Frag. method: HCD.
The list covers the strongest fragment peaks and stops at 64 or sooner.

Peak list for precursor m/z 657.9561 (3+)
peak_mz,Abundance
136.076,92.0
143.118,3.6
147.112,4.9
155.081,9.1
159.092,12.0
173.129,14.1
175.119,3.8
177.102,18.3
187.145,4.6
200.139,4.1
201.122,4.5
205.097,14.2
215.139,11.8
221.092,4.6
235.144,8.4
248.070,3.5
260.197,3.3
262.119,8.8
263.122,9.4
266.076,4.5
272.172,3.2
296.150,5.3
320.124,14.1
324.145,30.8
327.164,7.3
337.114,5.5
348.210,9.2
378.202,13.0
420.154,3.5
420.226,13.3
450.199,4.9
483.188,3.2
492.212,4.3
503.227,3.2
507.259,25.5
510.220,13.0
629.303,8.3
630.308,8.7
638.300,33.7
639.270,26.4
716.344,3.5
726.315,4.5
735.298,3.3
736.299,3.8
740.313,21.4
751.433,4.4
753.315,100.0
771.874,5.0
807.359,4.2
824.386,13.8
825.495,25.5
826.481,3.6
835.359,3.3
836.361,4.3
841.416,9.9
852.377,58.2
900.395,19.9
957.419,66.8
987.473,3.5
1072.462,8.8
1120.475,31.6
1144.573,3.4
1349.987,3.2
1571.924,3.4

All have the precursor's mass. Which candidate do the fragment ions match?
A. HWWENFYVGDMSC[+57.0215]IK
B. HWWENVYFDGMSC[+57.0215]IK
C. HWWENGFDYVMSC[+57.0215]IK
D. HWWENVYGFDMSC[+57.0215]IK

(D)

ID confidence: very high, 99%
Marked peaks:
136.076,immonium Y
147.112,y(1)
159.092,immonium W
177.102,int. GF-28
205.097,int. GF
221.092,int. YG
248.070,int. SC[+57.0215]
260.197,y(2)
296.150,a(2)
320.124,int. GFD
324.145,b(2)
420.226,y(3)
483.188,int. YGFD
492.212,b(3)-18
507.259,y(4)
510.220,b(3)
638.300,y(5)
639.270,b(4)
735.298,b(5)-18
736.299,y(6)-17
753.315,b(5)
824.386,a(6)
835.359,b(6)-17
852.377,b(6)
900.395,y(7)
957.419,y(8)
1072.462,b(8)
1120.475,y(9)